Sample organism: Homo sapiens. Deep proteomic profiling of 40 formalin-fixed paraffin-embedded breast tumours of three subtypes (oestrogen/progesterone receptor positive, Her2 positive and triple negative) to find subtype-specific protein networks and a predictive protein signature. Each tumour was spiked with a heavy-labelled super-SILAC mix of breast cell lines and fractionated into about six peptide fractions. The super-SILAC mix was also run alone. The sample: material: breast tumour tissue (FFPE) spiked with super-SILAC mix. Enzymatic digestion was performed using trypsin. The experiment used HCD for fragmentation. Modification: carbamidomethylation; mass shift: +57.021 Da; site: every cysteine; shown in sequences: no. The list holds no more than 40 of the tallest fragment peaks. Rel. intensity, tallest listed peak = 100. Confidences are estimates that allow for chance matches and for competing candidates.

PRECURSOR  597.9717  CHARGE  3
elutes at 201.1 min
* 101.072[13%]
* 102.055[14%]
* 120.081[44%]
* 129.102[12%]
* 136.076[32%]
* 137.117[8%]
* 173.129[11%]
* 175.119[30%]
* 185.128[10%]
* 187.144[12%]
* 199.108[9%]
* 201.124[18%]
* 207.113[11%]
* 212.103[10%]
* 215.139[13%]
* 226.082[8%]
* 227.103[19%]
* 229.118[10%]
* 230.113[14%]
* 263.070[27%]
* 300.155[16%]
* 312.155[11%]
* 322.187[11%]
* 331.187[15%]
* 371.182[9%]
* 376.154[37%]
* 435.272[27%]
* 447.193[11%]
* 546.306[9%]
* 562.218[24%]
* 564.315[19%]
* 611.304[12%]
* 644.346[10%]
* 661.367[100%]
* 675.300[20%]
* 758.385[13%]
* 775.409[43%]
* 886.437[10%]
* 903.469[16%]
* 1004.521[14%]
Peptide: M(ox)DLADLLTQNPELFR, probability 99%
Molecular formula: C78H126N20O26S; Mass error: +3.3 ppm; Backbone bonds with an ion: 13 of 14; Protein: Ubiquitin/ISG15-conjugating enzyme E2 L6 (UBE2L6, O14933); Protein positions: 123-137
Assignments: 661.367 is y5+, 120.081 is imm F, 775.409 is y6+, 376.154 is b3+, 175.119 is y1+, 263.070 is b2+, 435.272 is y3+, 562.218 is b5+, 675.300 is b6+, 227.103 is internal PE, 564.315 is y4+, 201.124 is internal DL-CO, 903.469 is y7+, 300.155 is internal DLA, 331.187 is y5++, 230.113 is internal TQ, 102.055 is imm E, 1004.521 is y8+, 101.072 is imm Q, 215.139 is internal LT, 758.385 is y6-NH3+, 187.144 is internal LT-CO, 611.304 is b6-CH4SO+, 322.187 is y2+, 447.193 is b4+, 312.155 is b3-CH4SO+, 644.346 is y5-NH3+, 185.128 is internal LA, 229.118 is internal DL, 886.437 is y7-NH3+, 212.103 is internal NP, 199.108 is internal PE-CO, 546.306 is y4-H2O+